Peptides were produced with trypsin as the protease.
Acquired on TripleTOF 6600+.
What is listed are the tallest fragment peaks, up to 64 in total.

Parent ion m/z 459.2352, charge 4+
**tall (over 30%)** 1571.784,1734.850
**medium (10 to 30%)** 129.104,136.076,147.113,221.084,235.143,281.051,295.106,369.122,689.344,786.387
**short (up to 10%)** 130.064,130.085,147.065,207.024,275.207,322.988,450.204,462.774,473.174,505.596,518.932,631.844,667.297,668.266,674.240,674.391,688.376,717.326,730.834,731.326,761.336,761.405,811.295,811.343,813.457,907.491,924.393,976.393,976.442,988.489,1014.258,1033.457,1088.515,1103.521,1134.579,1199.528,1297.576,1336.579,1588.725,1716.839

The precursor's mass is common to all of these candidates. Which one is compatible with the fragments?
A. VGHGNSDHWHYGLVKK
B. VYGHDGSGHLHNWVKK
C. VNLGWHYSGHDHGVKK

Select B (VYGHDGSGHLHNWVKK). For the b and y ions, the match counts are 4 for A, 11 for B and 4 for C.

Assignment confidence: confident
Peak identities: y1-17 = 130.085, immonium Y = 136.076, y1 = 147.113, a2 = 235.143, y2 = 275.207, y7^2+ = 462.774, y13^3+ = 505.596, y11^2+ = 631.844, y5 = 674.391, y12^2+ = 689.344, b13^2+ = 730.834, y14^2+ = 786.387, y14 = 1571.784, y15-18 = 1716.839, y15 = 1734.850